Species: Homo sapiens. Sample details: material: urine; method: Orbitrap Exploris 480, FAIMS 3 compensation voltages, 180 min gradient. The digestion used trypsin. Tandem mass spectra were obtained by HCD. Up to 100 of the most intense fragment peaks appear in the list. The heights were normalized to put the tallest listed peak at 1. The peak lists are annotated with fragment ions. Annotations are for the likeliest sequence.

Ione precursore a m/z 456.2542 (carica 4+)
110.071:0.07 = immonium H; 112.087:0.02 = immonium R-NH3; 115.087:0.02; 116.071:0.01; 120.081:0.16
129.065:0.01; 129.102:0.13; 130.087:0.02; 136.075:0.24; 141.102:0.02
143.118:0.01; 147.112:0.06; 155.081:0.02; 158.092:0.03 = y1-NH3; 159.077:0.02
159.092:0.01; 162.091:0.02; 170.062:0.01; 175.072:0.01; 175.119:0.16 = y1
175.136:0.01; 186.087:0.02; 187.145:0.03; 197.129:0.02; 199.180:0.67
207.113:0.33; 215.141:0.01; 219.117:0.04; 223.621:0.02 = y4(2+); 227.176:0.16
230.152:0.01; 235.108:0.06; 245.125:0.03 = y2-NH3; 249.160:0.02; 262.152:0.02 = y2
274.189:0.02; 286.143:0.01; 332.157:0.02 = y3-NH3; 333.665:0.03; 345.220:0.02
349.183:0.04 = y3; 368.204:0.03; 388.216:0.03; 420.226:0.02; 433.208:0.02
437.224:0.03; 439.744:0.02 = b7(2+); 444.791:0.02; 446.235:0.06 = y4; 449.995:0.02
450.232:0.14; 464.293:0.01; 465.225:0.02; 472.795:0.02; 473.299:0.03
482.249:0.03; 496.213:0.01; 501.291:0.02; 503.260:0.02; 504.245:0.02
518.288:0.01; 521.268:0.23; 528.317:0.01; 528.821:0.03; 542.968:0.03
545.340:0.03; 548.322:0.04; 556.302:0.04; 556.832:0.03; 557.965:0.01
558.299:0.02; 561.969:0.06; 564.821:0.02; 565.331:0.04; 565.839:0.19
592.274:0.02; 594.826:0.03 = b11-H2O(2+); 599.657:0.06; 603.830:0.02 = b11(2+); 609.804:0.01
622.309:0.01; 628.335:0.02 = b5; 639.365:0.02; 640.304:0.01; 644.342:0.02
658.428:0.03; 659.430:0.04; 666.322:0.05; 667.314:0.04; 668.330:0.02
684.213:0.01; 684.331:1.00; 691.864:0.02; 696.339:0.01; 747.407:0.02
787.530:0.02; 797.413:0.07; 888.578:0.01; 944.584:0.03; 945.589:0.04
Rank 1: KRVEDLHVGATVAPSSR (confidence 90%)
Elemental formula: C77H132N26O25; Monoisotopic mass: 1820.9857 Da; Intensity explained: 10%; From protein: Plasma serine protease inhibitor (SERPINA5, P05154); Protein positions: 29-45; Species: Homo sapiens; Observed mass: 1820.988 Da